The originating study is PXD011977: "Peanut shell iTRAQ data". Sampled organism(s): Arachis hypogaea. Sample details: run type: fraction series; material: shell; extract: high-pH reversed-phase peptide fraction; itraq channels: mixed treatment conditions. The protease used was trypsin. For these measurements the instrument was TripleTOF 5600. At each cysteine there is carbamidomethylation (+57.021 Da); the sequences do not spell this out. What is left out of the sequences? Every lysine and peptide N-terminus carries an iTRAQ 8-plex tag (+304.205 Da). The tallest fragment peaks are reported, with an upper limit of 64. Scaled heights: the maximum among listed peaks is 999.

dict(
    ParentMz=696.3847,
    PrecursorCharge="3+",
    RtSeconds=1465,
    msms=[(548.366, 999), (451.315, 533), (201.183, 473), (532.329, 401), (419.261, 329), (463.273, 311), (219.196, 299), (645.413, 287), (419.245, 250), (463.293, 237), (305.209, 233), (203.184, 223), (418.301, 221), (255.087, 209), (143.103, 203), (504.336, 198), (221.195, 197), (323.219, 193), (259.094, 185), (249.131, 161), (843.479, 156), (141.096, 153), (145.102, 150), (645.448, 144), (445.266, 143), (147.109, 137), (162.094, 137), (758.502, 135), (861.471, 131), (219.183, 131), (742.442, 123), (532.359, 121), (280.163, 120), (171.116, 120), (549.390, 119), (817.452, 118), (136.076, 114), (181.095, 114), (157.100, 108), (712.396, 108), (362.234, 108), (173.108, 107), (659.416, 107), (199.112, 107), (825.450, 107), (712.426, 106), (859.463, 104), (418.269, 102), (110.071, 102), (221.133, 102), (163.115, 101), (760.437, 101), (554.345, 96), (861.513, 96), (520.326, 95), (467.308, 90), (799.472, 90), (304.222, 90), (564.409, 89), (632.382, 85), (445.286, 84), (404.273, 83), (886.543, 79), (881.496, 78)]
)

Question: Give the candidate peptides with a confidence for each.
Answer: GTPVTTPTFFADPK (prob. 99%)

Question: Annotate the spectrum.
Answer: {"y_1 +K": 451.32, "y_2 +P": 548.37, "y_5 +FAD": 881.50, "b_1 +G": 362.23, "b_2 +T": 463.27, "b_4 +PV": 659.42, "b_5 +T": 760.44, "b_6 +T": 861.51, "b_2-18": 445.27, "b_5-18": 742.44, "b_6-18": 843.48, "a_3": 532.33, "cleaved tag": 305.21}

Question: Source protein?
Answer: DUF5110 domain-containing protein (Ahy_Scaffold1g107315, A0A444WVB5), residues 577 to 590.

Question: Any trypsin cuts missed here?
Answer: Zero.